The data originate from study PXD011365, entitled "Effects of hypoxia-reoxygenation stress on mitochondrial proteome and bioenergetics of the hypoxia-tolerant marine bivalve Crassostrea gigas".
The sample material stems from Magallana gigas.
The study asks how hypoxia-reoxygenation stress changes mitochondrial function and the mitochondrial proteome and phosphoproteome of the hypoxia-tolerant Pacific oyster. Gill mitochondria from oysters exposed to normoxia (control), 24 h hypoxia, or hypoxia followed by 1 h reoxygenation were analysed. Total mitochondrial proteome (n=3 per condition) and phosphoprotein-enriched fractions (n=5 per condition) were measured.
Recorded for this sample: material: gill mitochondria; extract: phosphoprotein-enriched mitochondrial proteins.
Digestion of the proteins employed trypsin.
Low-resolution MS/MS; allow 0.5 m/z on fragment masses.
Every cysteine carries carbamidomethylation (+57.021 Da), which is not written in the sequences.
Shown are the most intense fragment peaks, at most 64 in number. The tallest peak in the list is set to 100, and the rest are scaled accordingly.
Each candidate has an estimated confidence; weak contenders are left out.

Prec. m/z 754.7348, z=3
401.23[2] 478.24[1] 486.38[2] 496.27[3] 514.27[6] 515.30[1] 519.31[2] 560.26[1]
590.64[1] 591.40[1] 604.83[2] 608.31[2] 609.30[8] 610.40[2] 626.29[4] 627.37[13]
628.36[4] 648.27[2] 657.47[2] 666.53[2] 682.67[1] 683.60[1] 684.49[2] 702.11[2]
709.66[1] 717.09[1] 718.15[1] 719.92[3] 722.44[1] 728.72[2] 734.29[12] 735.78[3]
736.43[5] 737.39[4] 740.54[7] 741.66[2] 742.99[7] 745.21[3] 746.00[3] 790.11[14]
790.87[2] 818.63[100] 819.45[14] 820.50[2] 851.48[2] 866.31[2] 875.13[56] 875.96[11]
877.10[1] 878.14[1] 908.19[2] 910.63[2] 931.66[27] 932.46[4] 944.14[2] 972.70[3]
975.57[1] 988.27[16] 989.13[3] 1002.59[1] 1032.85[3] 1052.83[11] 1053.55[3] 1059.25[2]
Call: GTELLLGVDALGLNVYDKEDK (confidence 99%)
Precursor mass error: +1.5 ppm
Matched intensity: 66%
Cleavages seen: 7 of 20
Measured neutral mass: 2261.183 Da
Order not shown by the fragments: G1-T2, D9-K21
Identified fragments: b(5)-H2O = 496.27, b(5) = 514.27, b(5) isotope = 515.30, b(6)-H2O = 609.30, b(6)-H2O isotope = 610.40, b(6) = 627.37, b(6) isotope = 628.36, b(7) = 684.49, y(13)++ = 740.54, y(14)++ = 790.11, y(15)++ = 818.63, y(16)++ = 875.13, y(17)++ = 931.66, y(18)++ = 988.27, y(19)++ = 1052.83